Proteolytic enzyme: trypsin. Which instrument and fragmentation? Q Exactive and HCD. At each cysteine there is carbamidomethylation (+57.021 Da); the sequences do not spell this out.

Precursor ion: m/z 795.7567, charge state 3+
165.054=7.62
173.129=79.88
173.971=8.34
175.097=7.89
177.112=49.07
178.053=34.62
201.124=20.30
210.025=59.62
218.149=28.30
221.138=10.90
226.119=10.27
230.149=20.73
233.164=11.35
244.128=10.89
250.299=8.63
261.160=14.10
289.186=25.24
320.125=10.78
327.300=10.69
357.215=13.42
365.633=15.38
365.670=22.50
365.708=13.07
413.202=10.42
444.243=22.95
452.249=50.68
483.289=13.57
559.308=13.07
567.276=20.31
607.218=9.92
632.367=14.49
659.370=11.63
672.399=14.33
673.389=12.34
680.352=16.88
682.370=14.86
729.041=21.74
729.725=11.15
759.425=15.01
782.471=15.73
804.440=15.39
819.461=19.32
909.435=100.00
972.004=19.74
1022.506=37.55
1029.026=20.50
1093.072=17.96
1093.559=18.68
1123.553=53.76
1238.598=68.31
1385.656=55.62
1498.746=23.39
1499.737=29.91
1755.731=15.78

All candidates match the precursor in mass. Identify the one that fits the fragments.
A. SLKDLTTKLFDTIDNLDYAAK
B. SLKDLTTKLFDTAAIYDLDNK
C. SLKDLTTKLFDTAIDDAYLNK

A, which is SLKDLTTKLFDTIDNLDYAAK. b and y ions that find a matching peak: 17 for A, 12 for B and 12 for C.

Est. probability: 0.99
Ion assignments:
* 173.129 = a(2)
* 201.124 = b(2)
* 218.149 = y(2)
* 230.149 = int(TK)
* 233.164 = int(LF-CO)
* 244.128 = int(KD)
* 261.160 = int(LF)
* 289.186 = y(3)
* 357.215 = int(LKD)
* 444.243 = b(4)
* 452.249 = y(4)
* 567.276 = y(5)
* 680.352 = y(6)
* 682.370 = b(12)++
* 759.425 = b(7)
* 909.435 = y(8)
* 1022.506 = y(9)
* 1029.026 = y(18)++
* 1093.072 = y(19)++
* 1123.553 = y(10)
* 1238.598 = y(11)
* 1385.656 = y(12)
* 1498.746 = y(13)
* 1499.737 = y(13) isotope